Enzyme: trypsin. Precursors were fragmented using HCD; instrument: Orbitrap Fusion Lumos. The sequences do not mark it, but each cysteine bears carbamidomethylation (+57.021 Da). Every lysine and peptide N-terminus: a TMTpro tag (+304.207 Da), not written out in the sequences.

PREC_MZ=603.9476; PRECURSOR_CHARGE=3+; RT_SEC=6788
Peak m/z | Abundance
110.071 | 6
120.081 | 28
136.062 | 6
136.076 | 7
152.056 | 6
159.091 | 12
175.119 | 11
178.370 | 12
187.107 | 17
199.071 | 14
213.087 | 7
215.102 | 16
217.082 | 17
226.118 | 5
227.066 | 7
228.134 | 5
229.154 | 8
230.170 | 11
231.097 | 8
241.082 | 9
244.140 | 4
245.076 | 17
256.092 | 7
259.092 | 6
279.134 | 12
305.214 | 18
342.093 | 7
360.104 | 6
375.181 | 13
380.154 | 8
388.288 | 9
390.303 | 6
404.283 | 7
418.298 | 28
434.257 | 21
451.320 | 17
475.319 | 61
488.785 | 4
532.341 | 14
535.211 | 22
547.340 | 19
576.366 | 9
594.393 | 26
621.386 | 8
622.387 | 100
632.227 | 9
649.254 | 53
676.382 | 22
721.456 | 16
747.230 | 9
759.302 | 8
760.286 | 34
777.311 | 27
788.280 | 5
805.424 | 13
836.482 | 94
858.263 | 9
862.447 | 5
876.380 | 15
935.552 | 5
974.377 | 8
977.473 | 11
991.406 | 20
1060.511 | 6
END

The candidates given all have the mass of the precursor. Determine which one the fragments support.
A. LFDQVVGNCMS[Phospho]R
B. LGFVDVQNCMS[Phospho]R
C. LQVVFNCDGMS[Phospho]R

(B)
The counts of b and y ions that match are 3 for A, 8 for B and 2 for C.

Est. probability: 0.99
Labelled peaks:
175.12,y1
747.23,y5
418.30,b1
475.32,b2
622.39,b3
721.46,b4
836.48,b5
935.55,b6
244.14,y2-H3PO4
375.18,y3-H3PO4
535.21,y4-H3PO4
649.25,y5-H3PO4
777.31,y6-H3PO4
858.26,y6-NH3
876.38,y7-H3PO4
991.41,y8-H3PO4
390.30,a1
594.39,a3
187.11,int. VD-CO
215.10,int. VD
228.13,int. VQ
120.08,imm F
305.21,whole tag